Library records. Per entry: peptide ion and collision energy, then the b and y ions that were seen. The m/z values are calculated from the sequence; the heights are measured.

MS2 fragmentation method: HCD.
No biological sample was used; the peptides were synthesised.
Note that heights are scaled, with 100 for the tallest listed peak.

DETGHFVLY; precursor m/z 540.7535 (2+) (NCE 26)
182.081 / 89 "y(1)"
245.077 / 13 "b(2)"
295.165 / 35 "y(2)"
344.140 / 1 "b(6)^2+"
346.124 / 2 "b(3)"
393.674 / 6 "b(7)^2+"
418.719 / 1 "y(7)^2+"
450.217 / 6 "b(8)^2+"
540.205 / 7 "b(5)"
678.361 / 1 "y(5)"
687.273 / 17 "b(6)"
735.382 / 3 "y(6)"
786.342 / 95 "b(7)"
836.430 / 14 "y(7)"
899.426 / 100 "b(8)"

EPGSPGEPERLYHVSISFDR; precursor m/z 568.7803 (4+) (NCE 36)
175.119 / 47 "y(1)"
227.103 / 5 "b(2)"
284.124 / 22 "b(3)"
290.146 / 2 "y(2)"
437.214 / 5 "y(3)"
480.749 / 7 "y(8)^2+"
524.246 / 33 "y(4)"
602.304 / 3 "y(15)^3+"
634.655 / 23 "y(16)^3+"
637.330 / 23 "y(5)"
696.873 / 5 "y(11)^2+"
724.362 / 100 "y(6)"
761.394 / 3 "y(12)^2+"
809.920 / 49 "y(13)^2+"
823.431 / 34 "y(7)"
874.442 / 7 "y(14)^2+"
874.934 / 6 "b(16)^2+"
902.952 / 40 "y(15)^2+"
951.479 / 8 "y(16)^2+"
960.490 / 7 "y(8)"
1123.553 / 3 "y(9)"

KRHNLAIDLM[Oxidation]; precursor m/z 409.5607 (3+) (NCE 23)
166.053 / 53 "y(1)"
211.635 / 1 "b(3)^2+"
268.656 / 1 "b(4)^2+"
279.137 / 10 "y(2)"
285.203 / 1 "b(2)"
325.198 / 6 "b(5)^2+"
360.717 / 7 "b(6)^2+"
394.164 / 1 "y(3)"
417.259 / 9 "b(7)^2+"
422.262 / 1 "b(3)"
474.772 / 100 "b(8)^2+"
507.248 / 1 "y(4)"
531.314 / 93 "b(9)^2+"
536.305 / 1 "b(4)"
578.285 / 1 "y(5)"
649.389 / 1 "b(5)"
720.426 / 1 "b(6)"
833.510 / 1 "b(7)"
948.537 / 4 "b(8)"

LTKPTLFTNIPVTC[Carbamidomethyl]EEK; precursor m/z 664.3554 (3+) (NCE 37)
147.113 / 6 "y(1)"
215.139 / 9 "b(2)"
276.155 / 10 "y(2)"
327.713 / 1 "b(6)^2+"
343.234 / 1 "b(3)"
405.198 / 6 "y(3)"
431.702 / 18 "y(7)^2+"
440.287 / 4 "b(4)"
451.771 / 1 "b(8)^2+"
508.792 / 1 "b(9)^2+"
541.334 / 3 "b(5)"
565.229 / 20 "y(4)"
654.419 / 10 "b(6)"
666.276 / 56 "y(5)"
765.345 / 20 "y(6)"
801.487 / 6 "b(7)"
862.398 / 100 "y(7)"
902.535 / 4 "b(8)"
975.482 / 3 "y(8)"
1016.578 / 15 "b(9)"
1089.525 / 1 "y(9)"
1129.662 / 1 "b(10)"

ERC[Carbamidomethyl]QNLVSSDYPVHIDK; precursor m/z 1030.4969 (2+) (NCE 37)
147.113 / 10 "y(1)"
262.140 / 27 "y(2)"
286.151 / 7 "b(2)"
375.224 / 26 "y(3)"
512.283 / 42 "y(4)"
688.283 / 11 "b(5)"
708.404 / 17 "y(6)"
801.367 / 13 "b(6)"
871.467 / 10 "y(7)"
900.436 / 24 "b(7)"
987.468 / 8 "b(8)"
1189.527 / 100 "b(10)"
1352.590 / 20 "b(11)"
1548.711 / 19 "b(13)"

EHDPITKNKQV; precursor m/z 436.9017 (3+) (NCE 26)
118.086 / 12 "y(1)"
267.109 / 31 "b(2)"
382.136 / 48 "b(3)"
464.285 / 100 "y(8)^2+"
521.798 / 48 "y(9)^2+"
532.280 / 27 "b(9)^2+"
616.378 / 24 "y(5)"
717.425 / 46 "y(6)"

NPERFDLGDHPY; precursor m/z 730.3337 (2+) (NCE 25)
279.134 / 100 "y(2)"
416.193 / 11 "y(3)"
497.247 / 1 "b(4)"
522.741 / 2 "b(9)^2+"
560.265 / 4 "y(9)^2+"
588.241 / 4 "y(5)"
591.270 / 56 "b(10)^2+"
624.786 / 4 "y(10)^2+"
639.797 / 9 "b(11)^2+"
673.312 / 5 "y(11)^2+"
701.325 / 25 "y(6)"
759.342 / 29 "b(6)"
872.426 / 4 "b(7)"
963.421 / 2 "y(8)"
1044.474 / 32 "b(9)"
1181.533 / 63 "b(10)"

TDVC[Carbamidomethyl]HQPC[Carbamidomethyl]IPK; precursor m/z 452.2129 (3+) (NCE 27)
147.113 / 12 "y(1)"
217.082 / 35 "b(2)"
244.166 / 48 "y(2)"
307.670 / 7 "y(5)^2+"
316.150 / 3 "b(3)"
357.250 / 4 "y(3)"
440.229 / 30 "y(7)^2+"
499.695 / 2 "b(8)^2+"
517.280 / 4 "y(4)"
520.244 / 52 "y(8)^2+"
569.778 / 100 "y(9)^2+"
613.240 / 3 "b(5)"
614.333 / 42 "y(5)"
627.292 / 77 "y(10)^2+"
742.392 / 8 "y(6)"
879.451 / 6 "y(7)"

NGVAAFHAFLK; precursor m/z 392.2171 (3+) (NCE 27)
147.113 / 19 "y(1)"
172.072 / 17 "b(2)"
260.197 / 5 "y(2)"
271.140 / 7 "b(3)"
308.184 / 21 "y(5)^2+"
381.719 / 53 "y(6)^2+"
407.265 / 6 "y(3)"
417.237 / 45 "y(7)^2+"
452.756 / 100 "y(8)^2+"
478.302 / 23 "y(4)"
502.290 / 5 "y(9)^2+"
530.801 / 6 "y(10)^2+"
615.361 / 23 "y(5)"
762.430 / 19 "y(6)"
833.467 / 9 "y(7)"
904.504 / 11 "y(8)"

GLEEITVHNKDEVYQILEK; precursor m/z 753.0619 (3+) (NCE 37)
147.113 / 34 "y(1)"
171.113 / 100 "b(2)"
276.155 / 34 "y(2)"
300.155 / 31 "b(3)"
389.239 / 46 "y(3)"
429.198 / 16 "b(4)"
502.324 / 27 "y(4)"
542.282 / 4 "b(5)"
630.382 / 13 "y(5)"
689.864 / 5 "y(11)^2+"
732.870 / 3 "b(13)^2+"
758.394 / 31 "y(12)^2+"
793.445 / 29 "y(6)"
807.928 / 8 "y(13)^2+"
858.452 / 14 "y(14)^2+"
878.431 / 4 "b(15)^2+"
892.514 / 9 "y(7)"
914.994 / 7 "y(15)^2+"
979.515 / 8 "y(16)^2+"
991.515 / 5 "b(17)^2+"
1021.556 / 11 "y(8)"
1044.036 / 10 "y(17)^2+"
1136.583 / 16 "y(9)"
1264.678 / 10 "y(10)"
1378.721 / 13 "y(11)"